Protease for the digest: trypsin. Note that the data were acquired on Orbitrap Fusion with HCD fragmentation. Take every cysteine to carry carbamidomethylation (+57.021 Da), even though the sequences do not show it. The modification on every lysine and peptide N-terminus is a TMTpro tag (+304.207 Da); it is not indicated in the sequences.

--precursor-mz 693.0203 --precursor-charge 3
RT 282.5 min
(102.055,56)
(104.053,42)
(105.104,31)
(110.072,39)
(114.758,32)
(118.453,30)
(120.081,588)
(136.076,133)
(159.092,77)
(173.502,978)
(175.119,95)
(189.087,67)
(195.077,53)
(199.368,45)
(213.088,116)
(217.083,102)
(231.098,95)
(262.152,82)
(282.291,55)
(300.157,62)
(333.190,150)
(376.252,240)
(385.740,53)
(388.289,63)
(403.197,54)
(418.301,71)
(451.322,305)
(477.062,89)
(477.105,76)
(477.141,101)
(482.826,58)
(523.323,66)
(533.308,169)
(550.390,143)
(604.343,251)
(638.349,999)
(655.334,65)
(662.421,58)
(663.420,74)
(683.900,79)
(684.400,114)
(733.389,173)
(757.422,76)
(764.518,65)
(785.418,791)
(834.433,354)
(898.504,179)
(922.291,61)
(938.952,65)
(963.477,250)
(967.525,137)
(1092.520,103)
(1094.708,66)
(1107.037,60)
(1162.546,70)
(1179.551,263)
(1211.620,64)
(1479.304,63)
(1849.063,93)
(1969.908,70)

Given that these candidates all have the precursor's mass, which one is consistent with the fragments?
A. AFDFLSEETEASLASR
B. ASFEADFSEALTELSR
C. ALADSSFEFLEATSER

Candidate A.

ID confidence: 99%
Assignments: {"102.055": "immonium E", "120.081": "immonium F", "175.119": "y1", "189.087": "SE-CO internal", "213.088": "ET-H2O internal", "217.083": "SE internal", "231.098": "ET internal", "262.152": "y2", "333.190": "y3", "376.252": "b1", "523.323": "b2", "533.308": "y5", "604.343": "y6", "638.349": "b3", "733.389": "y7", "757.422": "a4", "785.418": "b4", "834.433": "y8", "898.504": "b5", "963.477": "y9", "967.525": "b6-H2O", "1092.520": "y10", "1179.551": "y11"}